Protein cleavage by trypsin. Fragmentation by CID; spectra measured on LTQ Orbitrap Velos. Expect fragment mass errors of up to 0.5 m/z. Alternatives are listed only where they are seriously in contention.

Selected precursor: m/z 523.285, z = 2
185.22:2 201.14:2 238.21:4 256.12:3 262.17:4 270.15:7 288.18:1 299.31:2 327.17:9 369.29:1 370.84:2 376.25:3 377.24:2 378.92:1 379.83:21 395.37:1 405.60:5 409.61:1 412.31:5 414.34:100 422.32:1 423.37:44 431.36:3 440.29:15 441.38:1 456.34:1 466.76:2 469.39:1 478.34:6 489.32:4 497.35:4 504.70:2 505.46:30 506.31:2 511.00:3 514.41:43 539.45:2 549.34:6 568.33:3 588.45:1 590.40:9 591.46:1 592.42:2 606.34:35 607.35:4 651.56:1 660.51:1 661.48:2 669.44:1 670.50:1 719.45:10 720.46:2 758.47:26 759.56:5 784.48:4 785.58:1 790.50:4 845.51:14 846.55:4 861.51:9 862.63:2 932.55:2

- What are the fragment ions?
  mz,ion
262.17,y2
377.24,y3
478.34,y4
549.34,y5
606.34,y6
719.45,y7
790.50,y8
861.51,y9
431.36,y9 2+
932.55,y10
256.12,b3
327.17,b4
440.29,b5
497.35,b6
568.33,b7
784.48,b9
238.21,b3-H2O
299.31,a4
412.31,a5
514.41,precursor-H2O 2+
441.38,b5 isotope
607.35,y6 isotope
720.46,y7 isotope
785.58,b9 isotope
862.63,y9 isotope

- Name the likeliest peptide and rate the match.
  IAAALGATDSR
How sure: very high, 99%

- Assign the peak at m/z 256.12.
  The m/z 256.12 peak is b3, meaning the first 3 residues (IAA), charge 1+.

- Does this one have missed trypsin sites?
  No missed cleavages.